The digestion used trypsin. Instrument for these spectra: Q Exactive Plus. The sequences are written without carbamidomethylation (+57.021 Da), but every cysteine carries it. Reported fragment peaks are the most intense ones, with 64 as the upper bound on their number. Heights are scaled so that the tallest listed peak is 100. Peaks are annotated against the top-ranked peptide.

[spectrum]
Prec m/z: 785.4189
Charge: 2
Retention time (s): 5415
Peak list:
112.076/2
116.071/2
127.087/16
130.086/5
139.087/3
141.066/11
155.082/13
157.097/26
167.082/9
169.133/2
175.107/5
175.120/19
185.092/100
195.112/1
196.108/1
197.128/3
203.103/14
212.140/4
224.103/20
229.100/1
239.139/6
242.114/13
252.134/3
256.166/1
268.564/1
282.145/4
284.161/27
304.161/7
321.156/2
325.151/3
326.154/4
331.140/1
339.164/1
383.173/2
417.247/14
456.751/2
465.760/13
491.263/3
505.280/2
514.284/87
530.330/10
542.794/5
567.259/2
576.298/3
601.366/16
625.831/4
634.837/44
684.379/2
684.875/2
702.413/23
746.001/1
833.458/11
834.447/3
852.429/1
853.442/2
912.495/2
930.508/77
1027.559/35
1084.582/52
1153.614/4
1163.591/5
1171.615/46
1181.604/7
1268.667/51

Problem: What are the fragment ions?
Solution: y1 +R (175.120); y2 +E (304.161); y3 +L (417.247); y4 +I (530.330); y5 +A (601.366); y6 +T (702.413); y7 +M (833.458); y8 +P (930.508); y8++ (465.760); y9 +P (1027.559); y9++ (514.284); y10 +G (1084.582); y10++ (542.794); y11 +S (1171.615); y12 +P (1268.667); y12++ (634.837); b2 +TT (203.103); y8-H2O (912.495); y8-H2O++ (456.751); y9-H2O++ (505.280); y12-H2O++ (625.831); b2-H2O (185.092); b3-H2O (284.161); a2 (175.107); GP-CO internal (127.087); GP internal (155.082); VP-CO internal (169.133); PP internal (195.112); VP internal (197.128); PSG-H2O internal (224.103); PM internal (229.100); PSG internal (242.114); GPP internal (252.134); PPM internal (326.154); PSGP internal (339.164); GPPM internal (383.173); PSGPPM internal (567.259)

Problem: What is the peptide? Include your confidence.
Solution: TTVPSGPPMTAILER
Estimated confidence: almost certain

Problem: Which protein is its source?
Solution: SET binding factor 1 (Sbf1, M0RAP5), residues 537 to 551.

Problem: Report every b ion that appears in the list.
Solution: b2.

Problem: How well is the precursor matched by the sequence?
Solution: The calculated value is m/z 785.4189, and the resulting error is 0.0 ppm.